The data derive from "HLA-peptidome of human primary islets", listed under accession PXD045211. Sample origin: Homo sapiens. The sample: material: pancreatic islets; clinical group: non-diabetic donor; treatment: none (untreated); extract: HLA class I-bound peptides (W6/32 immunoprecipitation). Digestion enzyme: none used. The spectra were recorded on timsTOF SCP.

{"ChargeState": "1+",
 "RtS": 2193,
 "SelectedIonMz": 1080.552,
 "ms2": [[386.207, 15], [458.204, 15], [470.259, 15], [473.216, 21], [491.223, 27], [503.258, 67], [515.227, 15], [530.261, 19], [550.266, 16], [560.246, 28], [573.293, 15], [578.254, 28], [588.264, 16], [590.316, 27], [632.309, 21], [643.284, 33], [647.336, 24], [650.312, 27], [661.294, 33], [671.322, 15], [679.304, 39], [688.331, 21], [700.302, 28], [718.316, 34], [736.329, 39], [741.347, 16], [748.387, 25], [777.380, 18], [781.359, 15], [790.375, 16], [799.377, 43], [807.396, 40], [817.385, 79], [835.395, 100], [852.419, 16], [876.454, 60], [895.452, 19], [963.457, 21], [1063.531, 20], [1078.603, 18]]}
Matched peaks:
y6: 590.32
y7: 647.34
y8: 748.39
y9: 895.45
b5: 491.22
b6: 578.25
b7: 679.30
b8: 736.33
b9: 835.40
b10: 963.46
y6-NH3: 573.29
b5-H2O: 473.22
b6-H2O: 560.25
b7-H2O: 661.29
b8-H2O: 718.32
b9-H2O: 817.39
a6: 550.27
a9: 807.40
internal TGVQ: 386.21
Best match: GQFTGSTGVQV 99%
Modifications: none
Calculated mass: 1079.5247 Da
Matched intensity: 55%
Bonds covered: 9 of 10
Organism: Homo sapiens
Precursor neutral mass: 1079.545 Da